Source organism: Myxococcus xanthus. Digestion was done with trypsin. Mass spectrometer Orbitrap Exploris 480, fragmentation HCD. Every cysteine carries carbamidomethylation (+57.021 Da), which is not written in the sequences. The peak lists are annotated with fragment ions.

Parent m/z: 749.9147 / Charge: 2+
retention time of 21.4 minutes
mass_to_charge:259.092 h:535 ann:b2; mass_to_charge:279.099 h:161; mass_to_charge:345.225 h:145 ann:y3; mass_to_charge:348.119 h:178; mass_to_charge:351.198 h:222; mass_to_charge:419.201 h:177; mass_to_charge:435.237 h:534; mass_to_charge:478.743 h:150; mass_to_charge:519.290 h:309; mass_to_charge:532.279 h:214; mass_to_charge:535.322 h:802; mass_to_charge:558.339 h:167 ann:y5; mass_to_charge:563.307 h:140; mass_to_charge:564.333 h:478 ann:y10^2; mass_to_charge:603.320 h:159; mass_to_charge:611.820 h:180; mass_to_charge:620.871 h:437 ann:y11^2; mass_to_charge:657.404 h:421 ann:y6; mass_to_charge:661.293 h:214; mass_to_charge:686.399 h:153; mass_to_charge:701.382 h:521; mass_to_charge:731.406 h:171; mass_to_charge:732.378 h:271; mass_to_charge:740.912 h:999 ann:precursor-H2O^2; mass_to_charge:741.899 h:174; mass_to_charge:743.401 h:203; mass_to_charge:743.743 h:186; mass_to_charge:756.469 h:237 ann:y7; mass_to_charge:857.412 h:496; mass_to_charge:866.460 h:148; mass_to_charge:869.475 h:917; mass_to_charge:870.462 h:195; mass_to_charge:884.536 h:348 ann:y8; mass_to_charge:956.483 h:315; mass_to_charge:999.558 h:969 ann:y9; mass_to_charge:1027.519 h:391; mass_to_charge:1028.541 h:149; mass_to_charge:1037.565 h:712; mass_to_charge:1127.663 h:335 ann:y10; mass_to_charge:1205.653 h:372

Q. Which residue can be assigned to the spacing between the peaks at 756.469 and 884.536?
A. They sit 128.067 apart, and that matches glutamine (Q) (residue mass 128.059).

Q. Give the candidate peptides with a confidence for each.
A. EEIKDQVVNVIGR
Estimated confidence: firm, 99%
Other possibilities: none

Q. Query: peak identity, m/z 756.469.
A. Ion: y7. m/z: 756.469. Corresponds to the last 7 residues (VVNVIGR), charge 1+.

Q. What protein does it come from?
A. Inner membrane protein YqiK (BHS09_17580, A0AAE6G0B5), residues 156 to 168 (not unique: other genes encoding it, 1).